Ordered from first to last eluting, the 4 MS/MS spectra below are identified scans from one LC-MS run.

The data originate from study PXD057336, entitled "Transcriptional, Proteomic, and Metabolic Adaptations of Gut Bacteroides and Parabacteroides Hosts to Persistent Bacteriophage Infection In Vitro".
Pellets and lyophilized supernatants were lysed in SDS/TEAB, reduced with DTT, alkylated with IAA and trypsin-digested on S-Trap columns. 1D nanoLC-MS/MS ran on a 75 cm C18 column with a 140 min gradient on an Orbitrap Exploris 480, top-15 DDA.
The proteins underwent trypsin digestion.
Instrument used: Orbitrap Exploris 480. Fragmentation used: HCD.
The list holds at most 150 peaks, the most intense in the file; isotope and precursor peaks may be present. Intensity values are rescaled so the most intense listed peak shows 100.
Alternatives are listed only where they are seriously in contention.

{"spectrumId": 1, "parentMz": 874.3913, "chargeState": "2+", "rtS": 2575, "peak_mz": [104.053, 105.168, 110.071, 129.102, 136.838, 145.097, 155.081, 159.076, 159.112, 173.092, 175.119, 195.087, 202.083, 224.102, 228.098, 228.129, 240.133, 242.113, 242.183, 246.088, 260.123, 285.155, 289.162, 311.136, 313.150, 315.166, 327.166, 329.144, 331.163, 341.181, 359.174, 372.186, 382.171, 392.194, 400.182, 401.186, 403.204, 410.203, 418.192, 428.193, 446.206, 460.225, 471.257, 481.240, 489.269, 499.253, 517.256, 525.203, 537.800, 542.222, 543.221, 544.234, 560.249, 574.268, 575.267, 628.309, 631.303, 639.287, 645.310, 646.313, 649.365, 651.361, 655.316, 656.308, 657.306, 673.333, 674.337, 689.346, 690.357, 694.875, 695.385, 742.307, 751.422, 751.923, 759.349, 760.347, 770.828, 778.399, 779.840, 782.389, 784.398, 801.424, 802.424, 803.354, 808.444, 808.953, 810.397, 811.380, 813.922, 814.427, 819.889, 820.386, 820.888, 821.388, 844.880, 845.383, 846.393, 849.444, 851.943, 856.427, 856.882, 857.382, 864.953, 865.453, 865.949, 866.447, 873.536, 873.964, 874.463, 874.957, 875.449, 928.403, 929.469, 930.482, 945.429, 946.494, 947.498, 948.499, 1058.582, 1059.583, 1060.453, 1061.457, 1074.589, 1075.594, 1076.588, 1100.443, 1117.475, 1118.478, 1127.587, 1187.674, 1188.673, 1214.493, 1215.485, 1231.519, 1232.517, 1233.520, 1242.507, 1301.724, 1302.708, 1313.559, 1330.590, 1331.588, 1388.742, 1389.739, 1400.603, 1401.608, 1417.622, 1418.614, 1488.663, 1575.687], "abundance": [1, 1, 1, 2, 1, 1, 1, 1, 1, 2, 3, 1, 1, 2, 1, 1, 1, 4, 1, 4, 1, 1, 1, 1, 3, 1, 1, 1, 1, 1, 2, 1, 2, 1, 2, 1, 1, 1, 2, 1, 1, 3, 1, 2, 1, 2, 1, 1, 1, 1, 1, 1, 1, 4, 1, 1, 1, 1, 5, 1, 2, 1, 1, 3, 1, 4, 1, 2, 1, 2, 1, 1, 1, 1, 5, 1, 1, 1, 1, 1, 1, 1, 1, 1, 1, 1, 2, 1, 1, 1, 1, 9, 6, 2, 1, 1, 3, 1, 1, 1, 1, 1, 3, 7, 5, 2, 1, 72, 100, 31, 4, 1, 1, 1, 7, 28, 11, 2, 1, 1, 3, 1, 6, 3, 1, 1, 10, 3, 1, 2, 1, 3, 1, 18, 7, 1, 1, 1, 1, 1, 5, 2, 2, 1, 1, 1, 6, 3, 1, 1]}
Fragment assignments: 145.097: a(2), 155.081: b(2)-H2O, 159.076: int. SA, 173.092: b(2), 175.119: y(1), 242.113: b(3)-H2O, 260.123: b(3), 289.162: y(2), 313.150: b(4)-H2O, 331.163: b(4), 372.186: int. ASVN, 400.182: b(5)-H2O, 401.186: b(5)-H2O isotope, 403.204: y(3), 418.192: b(5), 460.225: y(4), 489.269: a(6), 499.253: b(6)-H2O, 517.256: b(6), 574.268: y(5), 575.267: y(5) isotope, 631.303: b(7), 645.310: y(6), 646.313: y(6) isotope, 759.349: y(7), 760.347: y(7) isotope, 779.840: y(15)-NH3^2+, 803.354: b(9), 928.403: y(8)-NH3, 945.429: y(8), 1060.453: y(9), 1061.457: y(9) isotope, 1100.443: y(10)-NH3, 1117.475: y(10), 1118.478: y(10) isotope, 1214.493: y(11)-NH3, 1231.519: y(11), 1232.517: y(11) isotope, 1233.520: y(11) 2nd isotope, 1313.559: y(12)-NH3, 1330.590: y(12), 1331.588: y(12) isotope, 1400.603: y(13)-NH3, 1401.608: y(13)-NH3 isotope, 1417.622: y(13), 1418.614: y(13) isotope, 1488.663: y(14), 1575.687: y(15)
Putative IDs:
#1 ATSASVNGDWNANGNNR - near certain, 99%
PTMs: none
Monoisotopic mass: 1746.7670 Da
Bond coverage: 15 of 16
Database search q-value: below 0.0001
Residues whose order the peaks leave open: A1-T2
Probably co-isolated: MNLSNLKPAEGSTKTR (2+, m/z 873.96): 359.174: b(3), 446.206: b(4), 560.249: b(5), 649.365: y(6), 673.333: b(6), 778.399: y(7), 801.424: b(7), 849.444: y(8), 946.494: y(9), 1074.589: y(10), 1187.674: y(11), 1301.724: y(12), 1388.742: y(13)

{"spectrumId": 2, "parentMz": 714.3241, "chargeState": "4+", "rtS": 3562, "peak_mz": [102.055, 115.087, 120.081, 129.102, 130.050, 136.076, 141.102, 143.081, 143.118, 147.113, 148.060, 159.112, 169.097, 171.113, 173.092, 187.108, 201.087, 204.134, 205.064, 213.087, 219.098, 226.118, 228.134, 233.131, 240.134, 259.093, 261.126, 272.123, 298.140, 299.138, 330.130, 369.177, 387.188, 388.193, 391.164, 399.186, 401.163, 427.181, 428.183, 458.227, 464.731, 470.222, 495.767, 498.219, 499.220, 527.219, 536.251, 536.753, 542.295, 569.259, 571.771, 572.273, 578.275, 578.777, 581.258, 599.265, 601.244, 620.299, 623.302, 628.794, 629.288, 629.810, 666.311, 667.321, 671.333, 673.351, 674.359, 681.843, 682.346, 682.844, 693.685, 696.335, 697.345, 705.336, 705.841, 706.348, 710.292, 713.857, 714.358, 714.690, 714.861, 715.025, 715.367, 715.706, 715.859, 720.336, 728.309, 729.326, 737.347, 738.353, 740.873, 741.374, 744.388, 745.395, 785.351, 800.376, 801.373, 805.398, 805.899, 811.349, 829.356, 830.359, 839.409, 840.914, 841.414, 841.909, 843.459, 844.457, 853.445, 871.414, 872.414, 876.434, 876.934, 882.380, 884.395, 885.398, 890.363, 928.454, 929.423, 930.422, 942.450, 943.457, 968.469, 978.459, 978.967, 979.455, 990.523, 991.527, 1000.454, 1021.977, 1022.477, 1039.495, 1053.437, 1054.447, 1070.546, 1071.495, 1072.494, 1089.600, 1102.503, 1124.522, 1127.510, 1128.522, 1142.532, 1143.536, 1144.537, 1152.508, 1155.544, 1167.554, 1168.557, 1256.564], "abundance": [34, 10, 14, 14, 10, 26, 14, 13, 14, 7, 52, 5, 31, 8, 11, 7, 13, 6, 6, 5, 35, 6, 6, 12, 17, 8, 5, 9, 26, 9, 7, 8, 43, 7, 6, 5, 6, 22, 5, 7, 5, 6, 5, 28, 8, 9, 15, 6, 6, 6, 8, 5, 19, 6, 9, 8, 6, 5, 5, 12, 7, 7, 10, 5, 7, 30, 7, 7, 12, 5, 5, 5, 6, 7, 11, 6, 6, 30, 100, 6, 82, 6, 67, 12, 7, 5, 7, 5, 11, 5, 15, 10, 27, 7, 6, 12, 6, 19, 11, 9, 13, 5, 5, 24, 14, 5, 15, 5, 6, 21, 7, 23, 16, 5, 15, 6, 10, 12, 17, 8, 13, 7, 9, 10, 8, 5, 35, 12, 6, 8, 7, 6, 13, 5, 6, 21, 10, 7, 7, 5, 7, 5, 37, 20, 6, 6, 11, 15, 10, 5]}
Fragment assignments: 102.055: imm. E, 115.087: a(2), 130.050: y(1)-H2O, 143.081: b(2), 148.060: y(1), 201.087: y(2)-H2O, 219.098: y(2), 240.134: int. APA, 272.123: b(3), 298.140: int. EAP, 330.130: int. AEE, 369.177: y(4)-H2O, 387.188: y(4), 388.193: y(4) isotope, 399.186: int. ETPA, 401.163: b(4), 427.181: int. PAEE, 428.183: int. PAEE isotope, 458.227: y(5), 498.219: int. PAEEA, 499.220: int. PAEEA isotope, 536.251: b(11)^2+, 536.753: b(11)^2+ isotope, 569.259: y(6)-H2O, 571.771: b(12)^2+, 572.273: b(12)^2+ isotope, 599.265: int. PAEEAT, 601.244: b(6), 620.299: b(13)^2+, 720.336: b(15)^2+, 800.376: b(8), 801.373: b(8) isotope, 871.414: b(9), 872.414: b(9) isotope, 884.395: y(9), 885.398: y(9) isotope, 942.450: b(10), 943.457: b(10) isotope, 1071.495: b(11), 1072.494: b(11) isotope, 1124.522: b(12)-H2O, 1127.510: y(23)^2+, 1142.532: b(12), 1143.536: b(12) isotope, 1144.537: b(12) 2nd isotope
Putative IDs:
#1 AAEEAEKAAAEAPAEEATETPAEEAPAAE - near certain, 99%
PTMs: none
Monoisotopic mass: 2853.2676 Da
Bond coverage: 16 of 28
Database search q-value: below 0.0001
Residues whose order the peaks leave open: A5-E6, K7-A8, A14-E15, E16-T20, P21-E24, P26-A27
Probably co-isolated: VSGM(ox)AAEGGNYVFVAPDKEGK (3+, m/z 714.68): 147.113: y(1), 187.108: b(2), 204.134: y(2), 391.164: b(4), 673.351: y(6), 744.388: y(7), 843.459: y(8), 890.363: b(10), 990.523: y(9), 1053.437: b(11), 1089.600: y(10)

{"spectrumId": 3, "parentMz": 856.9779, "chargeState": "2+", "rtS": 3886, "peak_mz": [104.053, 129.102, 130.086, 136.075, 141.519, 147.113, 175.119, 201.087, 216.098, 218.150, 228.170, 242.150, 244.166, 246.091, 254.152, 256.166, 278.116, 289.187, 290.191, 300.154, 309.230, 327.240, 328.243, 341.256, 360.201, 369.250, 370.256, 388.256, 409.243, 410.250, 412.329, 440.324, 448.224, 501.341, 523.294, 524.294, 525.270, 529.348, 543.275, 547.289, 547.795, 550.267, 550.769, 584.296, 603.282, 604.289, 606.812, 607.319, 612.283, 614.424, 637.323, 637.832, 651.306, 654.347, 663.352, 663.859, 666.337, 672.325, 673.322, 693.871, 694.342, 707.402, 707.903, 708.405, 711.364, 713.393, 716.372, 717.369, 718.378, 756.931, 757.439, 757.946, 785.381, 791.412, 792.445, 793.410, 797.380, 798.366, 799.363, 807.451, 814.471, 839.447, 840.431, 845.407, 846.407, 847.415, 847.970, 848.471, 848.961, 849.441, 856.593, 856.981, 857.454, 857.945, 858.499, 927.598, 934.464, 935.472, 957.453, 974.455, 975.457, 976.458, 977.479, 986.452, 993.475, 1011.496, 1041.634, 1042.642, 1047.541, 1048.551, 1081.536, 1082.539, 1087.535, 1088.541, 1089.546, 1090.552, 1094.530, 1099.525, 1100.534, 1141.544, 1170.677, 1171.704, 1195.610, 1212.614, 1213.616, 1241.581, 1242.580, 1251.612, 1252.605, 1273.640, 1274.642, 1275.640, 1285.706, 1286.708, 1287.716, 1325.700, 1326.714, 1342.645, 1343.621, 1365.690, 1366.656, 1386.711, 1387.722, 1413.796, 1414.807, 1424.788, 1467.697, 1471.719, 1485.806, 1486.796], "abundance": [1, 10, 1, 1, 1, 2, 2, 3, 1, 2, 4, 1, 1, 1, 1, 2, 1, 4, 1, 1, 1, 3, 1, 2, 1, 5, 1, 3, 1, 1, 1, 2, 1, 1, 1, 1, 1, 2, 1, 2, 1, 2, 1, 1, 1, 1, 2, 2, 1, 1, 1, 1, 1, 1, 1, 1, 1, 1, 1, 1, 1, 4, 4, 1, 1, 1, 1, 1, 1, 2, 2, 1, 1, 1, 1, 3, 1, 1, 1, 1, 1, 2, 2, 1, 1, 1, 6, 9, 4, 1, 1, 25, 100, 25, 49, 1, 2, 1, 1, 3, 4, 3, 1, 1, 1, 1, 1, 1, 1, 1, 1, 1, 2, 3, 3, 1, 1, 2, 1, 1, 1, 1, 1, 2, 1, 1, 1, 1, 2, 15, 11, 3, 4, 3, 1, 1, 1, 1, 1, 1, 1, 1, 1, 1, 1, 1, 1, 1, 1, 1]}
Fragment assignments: 129.102: y(1)-H2O, 130.086: y(1)-NH3, 147.113: y(1), 201.087: b(2), 218.150: y(2), 242.150: int. VAA, 289.187: y(3), 290.191: y(3) isotope, 300.154: b(3), 388.256: y(4), 501.341: y(5), 525.270: b(5)-H2O, 543.275: b(5), 550.267: b(10)^2+, 550.769: b(10)^2+ isotope, 606.812: b(11)^2+, 607.319: b(11)^2+ isotope, 614.424: y(6), 654.347: b(12)-H2O^2+, 663.352: b(12)^2+, 663.859: b(12)^2+ isotope, 672.325: b(6), 707.402: y(13)^2+, 707.903: y(13)^2+ isotope, 708.405: y(13)^2+ 2nd isotope, 756.931: y(14)^2+, 757.439: y(14)^2+ isotope, 757.946: y(14)^2+ 2nd isotope, 792.445: y(15)^2+, 847.970: parent-H2O^2+, 848.471: parent-NH3^2+, 856.981: parent^2+, 927.598: y(9), 986.452: b(9), 1041.634: y(10), 1042.642: y(10) isotope, 1099.525: b(10), 1100.534: b(10) isotope, 1170.677: y(11), 1212.614: b(11), 1213.616: b(11) isotope, 1285.706: y(12), 1286.708: y(12) isotope, 1287.716: y(12) 2nd isotope, 1325.700: b(12), 1326.714: b(12) isotope, 1413.796: y(13), 1414.807: y(13) isotope
Putative IDs:
#1 EAVKDENAEILIVAAK - near certain, 99%
PTMs: none
Monoisotopic mass: 1711.9356 Da
Bond coverage: 14 of 15
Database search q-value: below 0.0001
Residues whose order the peaks leave open: A8-E9
Probably co-isolated: MNTNYIEELNEGQR (2+, m/z 855.89): 175.119: y(1), 246.091: b(2), 360.201: y(3), 603.282: y(5), 716.372: y(6), 845.407: y(7), 974.455: y(8), 1087.535: y(9)

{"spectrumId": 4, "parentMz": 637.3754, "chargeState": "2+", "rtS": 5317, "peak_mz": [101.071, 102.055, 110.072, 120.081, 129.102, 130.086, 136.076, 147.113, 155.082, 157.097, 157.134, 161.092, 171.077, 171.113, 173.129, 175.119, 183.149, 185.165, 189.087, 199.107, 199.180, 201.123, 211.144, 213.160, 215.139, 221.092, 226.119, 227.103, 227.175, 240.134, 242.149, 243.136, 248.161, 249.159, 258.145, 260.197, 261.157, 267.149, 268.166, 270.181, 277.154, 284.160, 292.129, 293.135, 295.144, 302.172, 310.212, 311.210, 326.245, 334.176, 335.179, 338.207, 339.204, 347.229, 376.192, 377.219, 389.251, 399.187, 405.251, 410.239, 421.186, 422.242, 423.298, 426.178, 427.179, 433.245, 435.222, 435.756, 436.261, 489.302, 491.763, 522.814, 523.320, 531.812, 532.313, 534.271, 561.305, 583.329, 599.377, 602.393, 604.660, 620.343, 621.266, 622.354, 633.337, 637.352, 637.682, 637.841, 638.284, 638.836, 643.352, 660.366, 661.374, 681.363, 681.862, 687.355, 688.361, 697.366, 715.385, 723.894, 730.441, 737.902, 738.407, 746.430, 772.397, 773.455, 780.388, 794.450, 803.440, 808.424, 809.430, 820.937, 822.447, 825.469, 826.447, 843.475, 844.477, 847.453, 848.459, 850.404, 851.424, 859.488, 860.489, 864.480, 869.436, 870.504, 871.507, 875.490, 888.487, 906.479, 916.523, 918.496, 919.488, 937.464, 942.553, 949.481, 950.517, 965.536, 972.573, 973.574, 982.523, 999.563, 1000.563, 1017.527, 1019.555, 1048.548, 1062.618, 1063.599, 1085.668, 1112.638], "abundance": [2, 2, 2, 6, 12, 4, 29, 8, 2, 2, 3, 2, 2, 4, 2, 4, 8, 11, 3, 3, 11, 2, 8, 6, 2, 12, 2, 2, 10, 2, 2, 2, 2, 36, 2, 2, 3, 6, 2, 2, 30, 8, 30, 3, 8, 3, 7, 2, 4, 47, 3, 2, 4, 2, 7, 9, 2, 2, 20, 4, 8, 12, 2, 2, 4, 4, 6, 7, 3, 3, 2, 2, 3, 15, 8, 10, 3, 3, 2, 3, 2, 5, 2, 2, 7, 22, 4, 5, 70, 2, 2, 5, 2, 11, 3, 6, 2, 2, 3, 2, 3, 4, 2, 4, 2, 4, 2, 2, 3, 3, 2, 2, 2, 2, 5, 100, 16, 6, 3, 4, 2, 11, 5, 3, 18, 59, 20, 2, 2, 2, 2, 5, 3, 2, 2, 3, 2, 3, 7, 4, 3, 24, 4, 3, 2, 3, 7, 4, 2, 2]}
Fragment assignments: 101.071: imm. Q, 102.055: imm. E, 129.102: y(1)-H2O, 130.086: y(1)-NH3, 147.113: y(1), 161.092: a(2), 171.077: b(2)-H2O, 189.087: b(2), 284.160: b(3)-H2O, 302.172: b(3), 347.229: y(3), 489.302: y(5), 602.393: y(6), 730.441: y(7), 859.488: y(8), 860.489: y(8) isotope, 972.573: y(9), 973.574: y(9) isotope
Putative IDs:
#1 STIIEQIAATVK - very likely, 90%
PTMs: none
Monoisotopic mass: 1272.7289 Da
Bond coverage: 8 of 11
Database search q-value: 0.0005
Residues whose order the peaks leave open: S1-T2, T10-V11
Probably co-isolated: YLGVPLVLC(cam)NK (2+, m/z 638.36): 261.157: y(2), 277.154: b(2), 334.176: b(3), 421.186: y(3), 433.245: b(4), 534.271: y(4), 633.337: y(5), 843.475: y(7), 999.563: y(9)